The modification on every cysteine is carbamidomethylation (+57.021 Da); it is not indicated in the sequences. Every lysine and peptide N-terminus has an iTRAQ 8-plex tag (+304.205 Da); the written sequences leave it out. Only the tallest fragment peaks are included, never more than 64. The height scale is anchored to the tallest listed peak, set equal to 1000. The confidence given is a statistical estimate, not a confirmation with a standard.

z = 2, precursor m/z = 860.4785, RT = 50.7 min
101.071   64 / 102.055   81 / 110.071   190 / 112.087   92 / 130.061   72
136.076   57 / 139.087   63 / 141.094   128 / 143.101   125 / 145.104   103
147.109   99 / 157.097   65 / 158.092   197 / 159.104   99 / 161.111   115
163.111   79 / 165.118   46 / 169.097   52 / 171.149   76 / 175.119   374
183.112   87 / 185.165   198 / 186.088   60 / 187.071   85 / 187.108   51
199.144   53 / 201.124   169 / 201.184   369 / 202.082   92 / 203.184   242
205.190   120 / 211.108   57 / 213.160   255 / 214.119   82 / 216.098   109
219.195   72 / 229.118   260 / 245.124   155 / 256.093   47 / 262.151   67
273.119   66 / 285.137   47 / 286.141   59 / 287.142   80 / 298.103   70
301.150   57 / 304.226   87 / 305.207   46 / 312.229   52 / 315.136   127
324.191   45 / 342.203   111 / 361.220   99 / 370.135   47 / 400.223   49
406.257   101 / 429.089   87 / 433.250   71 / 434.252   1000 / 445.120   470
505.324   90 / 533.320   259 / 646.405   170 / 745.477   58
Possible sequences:
1. EVLVVNSQGEVSR	99%
Chemical formula: C66[13C]7H126N21[15N]O25
Calculated mass: 1718.9470 Da
Precursor error: -2.6 ppm
Cleavages seen: 7 of 12
Source protein: Bromodomain PHD finger transcription factor (Bptf, A0A8I5ZVH2)
Residues: 823-835
Order not shown by the fragments: V5-E10
Labelled peaks: 101.07 [imm(Q)], 102.06 [imm(E)], 112.09 [imm(R-NH3)], 158.09 [y1-NH3], 175.12 [y1], 245.12 [y2-NH3], 262.15 [y2], 273.12 [int SQG], 286.14 [int GEV], 301.15 [int VNS], 305.21 [intact tag], 312.23 [int VLV], 361.22 [y3], 400.22 [int VVNS], 406.26 [a1], 434.25 [b1], 505.32 [a2], 533.32 [b2], 646.41 [b3], 745.48 [b4]

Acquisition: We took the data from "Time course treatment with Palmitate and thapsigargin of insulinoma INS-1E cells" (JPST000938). This sample is of Rattus rattus origin. Recorded for this sample: material: INS-1E insulinoma cells; strain: INS-1E. Proteins were cut into peptides with trypsin. Setup: LTQ Orbitrap Velos, HCD.